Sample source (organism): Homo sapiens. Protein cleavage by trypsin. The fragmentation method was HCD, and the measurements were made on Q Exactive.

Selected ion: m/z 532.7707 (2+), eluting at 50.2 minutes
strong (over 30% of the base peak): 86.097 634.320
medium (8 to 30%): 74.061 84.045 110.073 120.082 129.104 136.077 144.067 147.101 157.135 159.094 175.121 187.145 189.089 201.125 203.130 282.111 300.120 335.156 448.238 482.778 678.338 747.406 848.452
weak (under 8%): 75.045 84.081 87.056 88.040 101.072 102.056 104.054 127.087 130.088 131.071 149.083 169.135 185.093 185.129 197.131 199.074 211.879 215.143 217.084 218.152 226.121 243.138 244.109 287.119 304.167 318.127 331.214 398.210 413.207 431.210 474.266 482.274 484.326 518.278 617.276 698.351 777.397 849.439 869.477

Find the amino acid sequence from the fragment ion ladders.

The precursor ion (m/z 532.7707, charge 2+) has a neutral mass of 1063.527 Da.

Start at 19.018 (water plus a proton) and follow the y series from the C-terminus:
y1 175.121: +156.103 = R
y2 335.156: +160.035 = C(+57.02)
y3 448.238: +113.082 = L/I
y4 634.320: +186.082 = W
y5 747.406: +113.086 = L/I
y6 848.452: +101.046 = T
From the final y ion to the full peptide (MH+): 216.08 = a mass that would fit D + T, or E + S

Sequence with mass gaps: <gap 216.08>TLWLC[+57.0215]R. Any L could be I.

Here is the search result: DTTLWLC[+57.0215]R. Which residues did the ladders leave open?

Gap 216.08 -> DT (216.075)
Its calculated mass is 1063.512 Da, and the precursor gives 1063.527.

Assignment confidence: 0.99
Annotated peaks: imm(L/I) (86.097) | y4+ (634.320) | b3-H2O+ (300.120) | y3+ (448.238) | y5+ (747.406) | imm(W) (159.094) | y6+ (848.452) | y1+ (175.121) | a2+ (189.089) | imm(T) (74.061) | int. TL-CO (187.145) | y2+ (335.156) | int. TL (215.143) | int. TL-H2O (197.131) | b2-H2O+ (199.074) | b2+ (217.084) | a1+ (88.040) | b4-H2O+ (413.207)